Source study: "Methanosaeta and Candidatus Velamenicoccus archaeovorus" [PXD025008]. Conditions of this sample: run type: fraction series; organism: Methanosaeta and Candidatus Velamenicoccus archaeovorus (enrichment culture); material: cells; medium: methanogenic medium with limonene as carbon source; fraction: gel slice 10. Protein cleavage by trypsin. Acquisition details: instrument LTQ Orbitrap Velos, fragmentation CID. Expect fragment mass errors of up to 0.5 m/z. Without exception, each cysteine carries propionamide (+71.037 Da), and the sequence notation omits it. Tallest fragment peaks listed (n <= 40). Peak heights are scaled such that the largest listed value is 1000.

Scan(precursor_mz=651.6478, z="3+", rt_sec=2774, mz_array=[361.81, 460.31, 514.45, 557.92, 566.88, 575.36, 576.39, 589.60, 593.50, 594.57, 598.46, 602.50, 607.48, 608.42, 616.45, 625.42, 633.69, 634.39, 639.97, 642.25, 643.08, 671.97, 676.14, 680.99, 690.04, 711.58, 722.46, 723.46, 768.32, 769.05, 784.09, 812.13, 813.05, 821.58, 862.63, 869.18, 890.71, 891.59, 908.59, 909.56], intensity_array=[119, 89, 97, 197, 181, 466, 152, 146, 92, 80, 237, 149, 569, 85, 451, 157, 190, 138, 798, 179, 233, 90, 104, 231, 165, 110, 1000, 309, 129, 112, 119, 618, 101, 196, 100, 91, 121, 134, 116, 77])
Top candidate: GDGTSNEDRISVFN[+0.9840]SVVR 98%
Modifications: deamidation on N14
Theoretical neutral mass: 1951.9235 Da
Precursor error: -1.0 ppm
Explained intensity: 62%
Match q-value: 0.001
Observed mass: 1951.922 Da
Labelled peaks: 722.46 y6, 812.13 y14++, 607.48 b12-H2O++, 575.36 y5, 616.45 b12++, 723.46 y6 M+1, 680.99 b13-H2O++, 557.92 b11-H2O++, 821.58 y7, 566.88 b11++, 690.04 b13++, 576.39 y5 M+1, 589.60 y10++, 768.32 y13++, 361.81 y6++, 908.59 y8, 711.58 y12++, 862.63 y15++, 460.31 y4, 909.56 y8 M+1